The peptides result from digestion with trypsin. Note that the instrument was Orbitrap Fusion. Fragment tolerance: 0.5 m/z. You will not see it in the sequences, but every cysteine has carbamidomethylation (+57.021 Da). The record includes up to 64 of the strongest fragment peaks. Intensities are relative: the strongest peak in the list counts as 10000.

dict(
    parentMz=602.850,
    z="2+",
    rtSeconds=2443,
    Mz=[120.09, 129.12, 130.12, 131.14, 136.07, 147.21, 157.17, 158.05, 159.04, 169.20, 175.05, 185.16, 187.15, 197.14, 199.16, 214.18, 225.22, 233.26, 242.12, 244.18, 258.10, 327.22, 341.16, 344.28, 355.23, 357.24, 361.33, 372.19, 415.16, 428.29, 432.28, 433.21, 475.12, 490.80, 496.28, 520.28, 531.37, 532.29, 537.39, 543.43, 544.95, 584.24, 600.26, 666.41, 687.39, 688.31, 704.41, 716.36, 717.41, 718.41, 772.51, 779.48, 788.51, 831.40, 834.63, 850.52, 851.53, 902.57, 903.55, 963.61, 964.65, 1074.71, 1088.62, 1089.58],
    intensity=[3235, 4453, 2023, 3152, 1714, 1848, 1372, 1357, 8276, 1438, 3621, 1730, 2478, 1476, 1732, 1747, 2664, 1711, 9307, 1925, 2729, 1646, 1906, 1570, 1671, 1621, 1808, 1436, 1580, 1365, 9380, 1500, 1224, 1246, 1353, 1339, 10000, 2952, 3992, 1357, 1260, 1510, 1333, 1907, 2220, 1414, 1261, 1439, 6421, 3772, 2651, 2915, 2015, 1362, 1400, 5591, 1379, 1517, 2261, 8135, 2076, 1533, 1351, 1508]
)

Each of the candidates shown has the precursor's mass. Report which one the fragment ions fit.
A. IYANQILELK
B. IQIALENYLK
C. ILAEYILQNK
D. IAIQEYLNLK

Answer: B, IQIALENYLK.

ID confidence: firm, 99%
Identified fragments: 147.21 (y1) | 537.39 (y4) | 666.41 (y5) | 779.48 (y6) | 850.52 (y7) | 963.61 (y8) | 242.12 (b2) | 355.23 (b3) | 129.12 (y1-H2O) | 520.28 (y4-NH3) | 225.22 (b2-NH3) | 214.18 (a2) | 327.22 (a3) | 136.07 (imm Y) | 851.53 (y7 isotope) | 964.65 (y8 isotope)